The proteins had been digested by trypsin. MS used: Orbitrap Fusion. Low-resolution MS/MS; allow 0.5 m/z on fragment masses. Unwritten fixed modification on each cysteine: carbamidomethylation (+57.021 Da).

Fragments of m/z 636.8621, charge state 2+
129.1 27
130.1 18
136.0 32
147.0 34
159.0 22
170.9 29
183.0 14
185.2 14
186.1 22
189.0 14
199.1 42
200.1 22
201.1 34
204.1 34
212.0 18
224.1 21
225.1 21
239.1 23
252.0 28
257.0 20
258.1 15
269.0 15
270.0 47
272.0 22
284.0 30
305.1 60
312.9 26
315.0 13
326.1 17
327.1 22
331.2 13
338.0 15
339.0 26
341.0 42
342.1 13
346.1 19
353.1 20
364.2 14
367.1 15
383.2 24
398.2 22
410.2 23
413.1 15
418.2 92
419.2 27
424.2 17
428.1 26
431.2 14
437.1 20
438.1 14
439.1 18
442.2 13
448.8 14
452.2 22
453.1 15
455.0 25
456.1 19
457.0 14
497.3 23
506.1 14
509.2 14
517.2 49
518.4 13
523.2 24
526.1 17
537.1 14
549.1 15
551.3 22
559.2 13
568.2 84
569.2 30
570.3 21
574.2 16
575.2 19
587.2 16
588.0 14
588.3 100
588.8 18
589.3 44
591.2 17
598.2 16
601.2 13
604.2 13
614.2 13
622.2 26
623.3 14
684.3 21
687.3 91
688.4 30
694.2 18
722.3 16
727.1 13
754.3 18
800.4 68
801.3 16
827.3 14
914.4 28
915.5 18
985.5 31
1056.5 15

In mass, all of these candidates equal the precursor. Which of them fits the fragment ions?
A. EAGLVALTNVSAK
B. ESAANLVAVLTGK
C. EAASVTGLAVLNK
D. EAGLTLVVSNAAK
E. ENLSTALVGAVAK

Answer B: ESAANLVAVLTGK.

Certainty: 99%
Annotation:
mz,ion
147.0,y1
186.1,y2-18
189.0,a2
204.1,y2
270.0,b3-18
305.1,y3
341.0,b4-18
418.2,y4
419.2,y4 isotope
455.0,b5-18
517.2,y5
568.2,b6-18
588.3,y6
687.3,y7
688.4,y7 isotope
800.4,y8
801.3,y8 isotope
914.4,y9
915.5,y9 isotope
985.5,y10
1056.5,y11